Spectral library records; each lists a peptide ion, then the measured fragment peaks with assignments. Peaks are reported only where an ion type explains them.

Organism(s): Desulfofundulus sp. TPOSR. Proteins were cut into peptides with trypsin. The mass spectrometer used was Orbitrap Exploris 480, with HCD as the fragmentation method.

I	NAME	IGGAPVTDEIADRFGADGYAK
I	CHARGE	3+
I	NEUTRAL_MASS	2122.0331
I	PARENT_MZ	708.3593
mz	rel. int.	Annotation
912.95	100	y17++
228.14	52	b3
814.89	39	y15++
1005.49	35	y20++
271.18	32	a4
438.24	25	y4
129.10	25	y1-H2O
171.11	22	b2
169.13	17	internal PV-CO
299.17	15	b4
976.97	14	y19++
197.13	14	internal PV
147.11	11	y1
864.42	10	y16++
984.50	9	y9
903.94	9	y17-H2O++
1170.57	9	y11
553.26	8	y5
136.08	8	Y immonium
764.87	7	y14++ isotope
143.12	7	a2
120.08	7	F immonium
218.15	7	y2
542.25	7	internal PVTDE
413.21	7	internal PVTD
764.37	6	y14++
130.09	5	y1-NH3
186.09	5	internal GGA
200.14	4	a3
642.32	4	y12++
346.13	4	internal TDE
201.12	4	y2-NH3
185.13	3	internal IA
END
Est. probability: 99%

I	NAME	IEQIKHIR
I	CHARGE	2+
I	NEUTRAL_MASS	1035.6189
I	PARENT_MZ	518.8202
mz	rel. int.	Annotation
794.50	100	y6
462.28	91	y7++
553.36	86	y4
666.45	64	y5
425.26	63	y3
389.24	62	y6-NH3++
453.27	55	y7-H2O++
371.19	49	b3
215.14	44	a2
175.12	43	y1
101.07	34	Q immonium
923.54	34	y7
243.13	33	b2
397.76	30	y6++
288.20	22	y2
510.31	18	parent-NH3++
731.42	14	b6-H2O
258.11	12	internal EQ
777.48	12	y6-NH3
240.10	9	internal EQ-H2O
484.28	7	b4
102.06	7	E immonium
906.52	5	y7-NH3
408.23	5	y3-NH3
110.07	5	H immonium
749.43	5	b6
456.28	3	a4
343.20	3	a3
112.09	3	R-NH3 immonium
END
Est. probability: 99%

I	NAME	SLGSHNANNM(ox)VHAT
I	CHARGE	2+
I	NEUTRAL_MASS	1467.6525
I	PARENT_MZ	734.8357
mz	rel. int.	Annotation
110.07	100	H immonium
639.79	65	b12++
702.84	58	parent-CH4SO++
328.16	53	y3
1141.51	41	b11
726.32	31	parent-NH3++
562.75	27	y10++
521.72	26	b10++
675.31	26	b13++
987.44	25	y9
634.78	25	y12++
1077.51	24	b11-CH4SO
173.13	20	a2
1042.44	20	b10
209.10	20	internal HA
667.31	20	b7
482.24	17	b5
596.28	17	b6
725.83	16	parent-H2O++
631.28	15	b12-NH3++
873.39	13	y8
464.23	13	b5-H2O
666.29	13	b13-H2O++
923.43	12	y9-CH4SO
1124.48	12	y10
602.78	11	y12-CH4SO++
454.24	10	a5
978.44	10	b10-CH4SO
781.35	10	b8
802.35	9	y7
895.41	9	b9
310.15	8	y3-H2O
427.23	7	y4
448.20	7	b9++
691.32	7	y13++
201.13	7	b2
282.12	6	internal GSH
606.27	6	y11++
225.10	5	internal SH
513.21	5	b10-NH3++
597.27	5	y11-H2O++
574.26	4	y5
END
Est. probability: 99%

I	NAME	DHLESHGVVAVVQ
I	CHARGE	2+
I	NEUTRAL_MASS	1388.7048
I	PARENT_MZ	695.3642
mz	rel. int.	Annotation
523.26	100	b10++
147.08	49	y1
487.74	49	b9++
1045.52	34	b10
246.15	33	y2
1144.58	26	b11
438.21	26	b8++
875.41	18	b8
974.47	16	b9
130.05	16	y1-NH3
388.67	13	b7++
572.80	12	b11++
253.09	10	b2
776.34	6	b7
686.36	6	parent-H2O++
514.26	5	b10-H2O++
719.32	5	b6
110.07	3	H immonium
582.26	3	b5
495.22	3	b4
270.18	3	internal VVA
758.33	2	b7-H2O
229.12	2	y2-NH3
366.18	2	b3
END
Est. probability: 98%